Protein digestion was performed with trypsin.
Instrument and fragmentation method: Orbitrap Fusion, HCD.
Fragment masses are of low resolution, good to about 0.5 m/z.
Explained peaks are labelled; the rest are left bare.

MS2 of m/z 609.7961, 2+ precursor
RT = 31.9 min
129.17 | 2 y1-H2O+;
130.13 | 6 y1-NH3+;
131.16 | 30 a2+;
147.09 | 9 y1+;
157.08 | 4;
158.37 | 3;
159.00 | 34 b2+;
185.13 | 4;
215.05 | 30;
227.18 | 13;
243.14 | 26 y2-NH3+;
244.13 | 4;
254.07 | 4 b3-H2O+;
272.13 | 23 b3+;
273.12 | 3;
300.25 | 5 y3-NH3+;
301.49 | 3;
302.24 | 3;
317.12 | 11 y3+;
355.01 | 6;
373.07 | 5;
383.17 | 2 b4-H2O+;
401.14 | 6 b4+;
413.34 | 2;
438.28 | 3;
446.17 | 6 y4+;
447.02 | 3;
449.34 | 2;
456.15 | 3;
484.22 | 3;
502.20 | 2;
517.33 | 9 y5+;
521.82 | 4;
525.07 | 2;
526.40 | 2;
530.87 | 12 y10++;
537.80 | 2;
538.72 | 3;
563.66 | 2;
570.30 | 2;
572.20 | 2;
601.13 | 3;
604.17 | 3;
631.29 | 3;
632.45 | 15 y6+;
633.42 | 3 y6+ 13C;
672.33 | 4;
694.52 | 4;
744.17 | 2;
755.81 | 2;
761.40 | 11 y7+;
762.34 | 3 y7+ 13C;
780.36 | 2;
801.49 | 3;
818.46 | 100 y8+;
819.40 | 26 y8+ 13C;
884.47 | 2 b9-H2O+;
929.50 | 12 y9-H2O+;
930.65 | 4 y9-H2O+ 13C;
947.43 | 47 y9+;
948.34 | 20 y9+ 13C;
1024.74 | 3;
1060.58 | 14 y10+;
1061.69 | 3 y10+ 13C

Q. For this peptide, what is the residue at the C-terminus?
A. That is lysine (K).

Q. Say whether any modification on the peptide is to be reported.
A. No modification to report.

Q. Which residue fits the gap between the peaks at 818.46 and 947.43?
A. For a gap of 128.97, the match is glutamate (E), with residue mass 129.04.

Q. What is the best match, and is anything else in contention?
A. SALEGEDAEGIK, probability 0.99

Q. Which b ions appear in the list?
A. b2, b3 and b4.